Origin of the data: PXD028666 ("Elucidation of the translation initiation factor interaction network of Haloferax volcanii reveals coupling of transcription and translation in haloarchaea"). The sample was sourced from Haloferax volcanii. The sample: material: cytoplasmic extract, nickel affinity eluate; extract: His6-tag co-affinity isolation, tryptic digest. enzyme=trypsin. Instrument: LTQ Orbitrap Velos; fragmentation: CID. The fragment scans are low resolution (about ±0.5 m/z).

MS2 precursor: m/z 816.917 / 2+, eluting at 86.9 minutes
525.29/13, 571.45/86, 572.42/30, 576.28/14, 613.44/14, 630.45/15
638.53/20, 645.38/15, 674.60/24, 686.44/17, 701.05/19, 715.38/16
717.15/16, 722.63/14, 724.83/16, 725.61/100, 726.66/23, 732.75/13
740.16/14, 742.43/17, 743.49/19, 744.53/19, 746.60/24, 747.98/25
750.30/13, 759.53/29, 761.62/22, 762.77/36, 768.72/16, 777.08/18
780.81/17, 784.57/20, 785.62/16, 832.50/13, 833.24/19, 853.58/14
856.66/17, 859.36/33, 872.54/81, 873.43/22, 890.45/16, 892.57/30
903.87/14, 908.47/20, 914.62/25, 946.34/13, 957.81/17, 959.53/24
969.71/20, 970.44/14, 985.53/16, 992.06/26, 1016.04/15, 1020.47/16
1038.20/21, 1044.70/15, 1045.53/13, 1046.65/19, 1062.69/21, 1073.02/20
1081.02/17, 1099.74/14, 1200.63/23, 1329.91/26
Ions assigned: 571.45 y5; 686.44 y6; 872.54 y8; 985.53 y9; 1099.74 y10; 1200.63 y11; 674.60 y12++; 761.62 b7; 832.50 b8; 1062.69 b10; 1329.91 b13; 630.45 b6-H2O; 743.49 b7-H2O; 744.53 b7-NH3; 1044.70 b10-H2O; 572.42 y5 M+1; 873.43 y8 M+1
Likeliest peptide: SVVFTNLADDPAVER
Match confidence: firm, 99%
Chemical formula: C71H113N19O25
Theoretical neutral mass: 1631.8155 Da
Backbone bonds with an ion: 9 of 14
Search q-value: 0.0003
Taxon: Haloferax volcanii
Observed mass: 1631.819 Da
Order not fixed by the main ion series: S1-V3, P11-V13, E14-R15